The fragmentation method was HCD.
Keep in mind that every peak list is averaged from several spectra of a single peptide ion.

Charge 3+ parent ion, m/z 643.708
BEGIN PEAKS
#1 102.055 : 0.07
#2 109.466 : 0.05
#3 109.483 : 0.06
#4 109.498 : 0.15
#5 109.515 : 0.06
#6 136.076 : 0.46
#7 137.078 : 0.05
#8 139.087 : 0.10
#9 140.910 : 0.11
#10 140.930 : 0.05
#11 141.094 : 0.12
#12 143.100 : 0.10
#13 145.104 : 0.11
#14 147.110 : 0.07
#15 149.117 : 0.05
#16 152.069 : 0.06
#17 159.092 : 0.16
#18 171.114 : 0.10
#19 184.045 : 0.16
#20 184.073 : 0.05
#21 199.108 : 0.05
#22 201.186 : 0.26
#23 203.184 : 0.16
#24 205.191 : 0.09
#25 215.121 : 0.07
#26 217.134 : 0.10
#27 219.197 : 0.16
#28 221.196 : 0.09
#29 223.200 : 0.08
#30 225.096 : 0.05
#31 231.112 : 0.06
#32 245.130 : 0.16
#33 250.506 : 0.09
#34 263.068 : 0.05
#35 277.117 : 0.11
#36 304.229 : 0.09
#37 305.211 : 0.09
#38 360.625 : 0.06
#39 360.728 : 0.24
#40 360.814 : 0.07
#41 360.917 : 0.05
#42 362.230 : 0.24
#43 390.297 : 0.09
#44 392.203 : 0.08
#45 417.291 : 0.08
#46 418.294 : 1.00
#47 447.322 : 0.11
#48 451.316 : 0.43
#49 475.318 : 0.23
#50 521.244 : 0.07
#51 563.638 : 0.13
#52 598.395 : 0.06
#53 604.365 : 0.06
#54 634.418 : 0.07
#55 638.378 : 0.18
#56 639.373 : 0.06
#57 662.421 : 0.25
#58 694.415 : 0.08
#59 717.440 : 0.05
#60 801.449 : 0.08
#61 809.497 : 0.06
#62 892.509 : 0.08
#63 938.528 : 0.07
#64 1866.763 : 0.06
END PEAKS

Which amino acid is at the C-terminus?
Lysine [K].

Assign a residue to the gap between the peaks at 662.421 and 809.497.
For a gap of 147.076, the match is phenylalanine (F), with residue mass 147.068.

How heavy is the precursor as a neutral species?
1928.102 Da, from (m/z − 1.00728) × 3.

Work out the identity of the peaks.
102.06 (immonium E), 159.09 (immonium W), 305.21 (whole tag), 390.30 (a1+), 418.29 (b1+), 451.32 (y1+), 521.24 (internal PFFE), 634.42 (a3+), 662.42 (b3+), 694.42 (y3+), 809.50 (b4+), 892.51 (y5+), 938.53 (b5+)

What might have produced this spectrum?
(itraq8)-LPFFEVPTGWK(itraq8)
How sure: 99%

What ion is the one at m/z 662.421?
m/z 662.421: b3+, the first 3 residues (LPF), charge 1+.

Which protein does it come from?
Phosphoglucomutase, chloroplastic (PGMP, Q9SCY0), residues 407 to 417.